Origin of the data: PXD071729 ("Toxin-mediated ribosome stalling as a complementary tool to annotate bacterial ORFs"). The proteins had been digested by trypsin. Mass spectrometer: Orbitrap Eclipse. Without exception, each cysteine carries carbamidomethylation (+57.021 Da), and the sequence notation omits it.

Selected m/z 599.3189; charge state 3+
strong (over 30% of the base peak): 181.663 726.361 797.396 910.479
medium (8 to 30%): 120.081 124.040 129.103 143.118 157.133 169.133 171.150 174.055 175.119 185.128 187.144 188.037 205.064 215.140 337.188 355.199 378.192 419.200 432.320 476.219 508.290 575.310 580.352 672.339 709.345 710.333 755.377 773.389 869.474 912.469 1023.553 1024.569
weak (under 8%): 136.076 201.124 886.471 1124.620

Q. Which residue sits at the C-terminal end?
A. That is arginine (R).

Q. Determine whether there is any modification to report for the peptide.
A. Yes, it bears oxidation on M2 and dioxidation on W12.

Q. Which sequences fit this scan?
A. GM(+15.99)LTGPVTILAW(+31.99)SFVR [good, 90%]

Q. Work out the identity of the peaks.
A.
y_1 +R	175.119
y_4 +SFV	508.290
y_5 +W(+31.99)	726.361
y_6 +A	797.396
y_7 +L	910.479
y_9 +TI	1124.620
b_2 +GM(+15.99)	205.064
b_4 +LT	419.200
b_5 +G	476.219
b_7 +PV	672.339
b_8 +T	773.389
b_9 +I	886.471
b_4-CH4SO	355.199
b_8-H2O	755.377
internal LA-CO	157.133
internal LA	185.128
internal LT-CO	187.144
internal VT	201.124
internal LT	215.140
immonium F	120.081

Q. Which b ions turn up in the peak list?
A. b2, b4, b5, b7, b8 and b9.

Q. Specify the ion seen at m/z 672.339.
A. m/z 672.339: b_7, the first 7 residues (GMLTGPV), charge 1+.

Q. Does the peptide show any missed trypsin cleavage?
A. No missed sites.